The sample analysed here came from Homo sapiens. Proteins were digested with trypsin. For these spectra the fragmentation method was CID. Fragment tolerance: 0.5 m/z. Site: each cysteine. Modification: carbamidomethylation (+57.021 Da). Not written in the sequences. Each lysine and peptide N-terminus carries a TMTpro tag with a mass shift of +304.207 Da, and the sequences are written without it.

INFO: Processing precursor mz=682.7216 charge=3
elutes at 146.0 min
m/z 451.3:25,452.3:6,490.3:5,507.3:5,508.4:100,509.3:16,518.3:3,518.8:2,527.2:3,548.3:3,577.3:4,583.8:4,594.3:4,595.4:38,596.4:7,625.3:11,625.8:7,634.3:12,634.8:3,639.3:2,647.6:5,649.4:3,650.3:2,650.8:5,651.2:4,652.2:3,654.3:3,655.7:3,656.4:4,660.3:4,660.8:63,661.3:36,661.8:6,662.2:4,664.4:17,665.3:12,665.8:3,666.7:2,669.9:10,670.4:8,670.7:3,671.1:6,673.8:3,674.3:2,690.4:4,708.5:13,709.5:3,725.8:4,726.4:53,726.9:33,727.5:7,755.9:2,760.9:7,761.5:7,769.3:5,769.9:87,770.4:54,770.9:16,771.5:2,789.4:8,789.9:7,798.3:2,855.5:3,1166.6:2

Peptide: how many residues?
13 residues long.

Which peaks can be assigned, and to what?
y(1)+ at 451.3, y(1)+ iso1 at 452.3, y(2)+ at 508.4, y(2)+ iso1 at 509.3, y(3)+ at 595.4, y(3)+ iso1 at 596.4, b(8)-H2O++ at 625.3, b(8)++ at 634.3, b(3)-H2O+ at 649.4, b(9)-H2O++ at 660.8, b(9)++ at 669.9, y(4)+ at 708.5, y(4)+ iso1 at 709.5, b(10)++ at 726.4, b(11)++ at 769.9, b(12)-H2O++ at 789.4, b(7)+ at 1166.6

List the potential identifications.
1. QSM[Oxidation]WSLLTALSGK - 0.99

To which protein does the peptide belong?
Condensin complex subunit 2 (NCAPH, Q15003), residues 649 to 661.

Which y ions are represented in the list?
y1, y2, y3 and y4.

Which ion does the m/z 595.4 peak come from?
At m/z 595.4: y(3)+, corresponding to the last 3 residues (SGK), charge 1+.

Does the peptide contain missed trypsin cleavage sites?
None.